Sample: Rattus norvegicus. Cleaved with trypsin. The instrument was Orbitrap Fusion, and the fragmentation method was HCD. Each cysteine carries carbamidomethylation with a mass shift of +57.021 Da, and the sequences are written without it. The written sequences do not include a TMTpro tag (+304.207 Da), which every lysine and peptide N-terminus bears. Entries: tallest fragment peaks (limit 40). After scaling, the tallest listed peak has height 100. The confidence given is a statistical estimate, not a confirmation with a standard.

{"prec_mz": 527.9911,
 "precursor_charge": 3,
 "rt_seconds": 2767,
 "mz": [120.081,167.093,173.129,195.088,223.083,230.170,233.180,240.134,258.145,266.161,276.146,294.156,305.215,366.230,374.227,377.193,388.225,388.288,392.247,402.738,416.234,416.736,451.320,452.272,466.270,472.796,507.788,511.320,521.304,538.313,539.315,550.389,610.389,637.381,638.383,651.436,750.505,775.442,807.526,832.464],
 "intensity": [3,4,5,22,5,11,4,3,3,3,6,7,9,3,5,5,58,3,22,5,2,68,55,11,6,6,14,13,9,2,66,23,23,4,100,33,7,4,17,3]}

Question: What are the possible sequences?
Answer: SFVHGVTVK
Est. probability: 99%

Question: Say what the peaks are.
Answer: 638.383 b3; 416.736 b5++; 539.315 b2; 388.225 b4++; 451.320 y1; 651.436 y3; 550.389 y2; 610.389 a3; 392.247 b1; 195.088 internal HG; 807.526 y5; 507.788 b7-H2O++; 511.320 a2; 521.304 b2-H2O; 305.215 intact tag; 294.156 internal VHG; 750.505 y4; 472.796 y6++; 466.270 b6++; 167.093 internal HG-CO; 775.442 b4; 120.081 F immonium; 258.145 internal GVT; 240.134 internal GVT-H2O; 832.464 b5

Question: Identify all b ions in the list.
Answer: b1, b2, b3, b4, b5 and b6.

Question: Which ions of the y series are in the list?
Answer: y1, y2, y3, y4, y5 and y6.